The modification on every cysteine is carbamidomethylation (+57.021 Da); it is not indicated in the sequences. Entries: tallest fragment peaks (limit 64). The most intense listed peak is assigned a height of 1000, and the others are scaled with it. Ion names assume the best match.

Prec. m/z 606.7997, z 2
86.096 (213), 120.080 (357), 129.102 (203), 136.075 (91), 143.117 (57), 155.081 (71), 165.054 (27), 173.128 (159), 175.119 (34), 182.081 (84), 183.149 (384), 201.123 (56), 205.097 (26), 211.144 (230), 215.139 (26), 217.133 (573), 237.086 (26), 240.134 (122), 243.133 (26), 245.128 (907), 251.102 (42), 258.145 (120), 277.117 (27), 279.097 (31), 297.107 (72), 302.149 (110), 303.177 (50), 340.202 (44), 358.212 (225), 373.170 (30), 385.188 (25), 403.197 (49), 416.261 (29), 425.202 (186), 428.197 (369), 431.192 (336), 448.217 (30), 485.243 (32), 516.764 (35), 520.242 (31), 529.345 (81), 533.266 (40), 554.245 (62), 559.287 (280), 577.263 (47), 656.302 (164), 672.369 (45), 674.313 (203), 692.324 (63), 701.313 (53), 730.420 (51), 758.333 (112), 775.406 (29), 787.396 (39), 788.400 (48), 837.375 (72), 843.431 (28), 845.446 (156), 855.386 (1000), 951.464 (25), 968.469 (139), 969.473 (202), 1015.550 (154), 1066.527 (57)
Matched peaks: Imm-L/I 86.096 | Imm-F 120.080 | Imm-Y 136.075 | internal PG 155.081 | y1+ 182.081 | internal PL-CO 183.149 | internal GF 205.097 | internal PL 211.144 | a2+ 217.133 | internal EK-H2O 240.134 | b2+ 245.128 | internal EK 258.145 | internal FE 277.117 | y2-H2O+ 279.097 | y2+ 297.107 | internal PGF 302.149 | b3-H2O+ 340.202 | b3+ 358.212 | internal EKD 373.170 | y3+ 425.202 | y7++ 428.197 | internal PGFE 431.192 | internal FEKD 520.242 | y9++ 533.266 | y4+ 554.245 | internal PGFEK 559.287 | internal PGFEKD 674.313 | y5+ 701.313 | y6+ 758.333 | b7+ 788.400 | y7-H2O+ 837.375 | y7+ 855.386 | y8+ 968.469
Putative peptide: FPLPGFEKDY
Chance of being right: 99%
Also possible: -
Formula: C60H81N11O16; Theoretical neutral mass: 1211.5863 Da; Intensity explained: 76%; Bond coverage: 9 of 9; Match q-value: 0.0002; Cleavage: one end was not made by the enzyme; Stretches of unproven order: none

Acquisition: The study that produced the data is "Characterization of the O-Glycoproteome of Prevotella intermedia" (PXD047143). Sample source (organism): Prevotella intermedia ATCC 25611 = DSM 20706. Sample conditions: strain: ATCC 25611. Enzyme: trypsin. Instrument of acquisition: Orbitrap Fusion Lumos.